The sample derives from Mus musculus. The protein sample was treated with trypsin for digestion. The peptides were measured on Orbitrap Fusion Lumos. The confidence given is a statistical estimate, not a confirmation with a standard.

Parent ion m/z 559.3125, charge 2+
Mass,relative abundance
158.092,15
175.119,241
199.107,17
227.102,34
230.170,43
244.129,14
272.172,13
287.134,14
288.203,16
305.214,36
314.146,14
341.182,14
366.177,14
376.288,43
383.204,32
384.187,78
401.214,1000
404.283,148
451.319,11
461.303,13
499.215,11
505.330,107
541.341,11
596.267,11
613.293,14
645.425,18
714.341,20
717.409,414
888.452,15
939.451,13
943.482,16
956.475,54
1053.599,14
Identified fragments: y(1) +R (175.119), y(3) +PE (401.214), y(5) +PD (613.293), y(6) +T (714.341), b(1) +(tmtpro)-V (404.283), b(2) +T (505.330), b(4) +PD (717.409), y(1)-NH3 (158.092), y(2)-NH3 (287.134), y(3)-H2O (383.204), y(3)-NH3 (384.187), y(4)-NH3 (499.215), y(5)-NH3 (596.267), a(1) (376.288), int(TP) (199.107), int(PE) (227.102), cleaved tag (305.214)
First choice: (tmtpro)-VTPDPER
Conf.: 0.95
Competing matches: -
Elemental formula: C42[13C]7H81N11[15N]2O16; Calculated monoisotopic mass: 1116.6100 Da; Bond coverage: 4 of 6; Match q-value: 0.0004; Taxon: Mus musculus; Precursor neutral mass: 1116.610 Da; Stretches of unproven order: P3-D4, P5-E6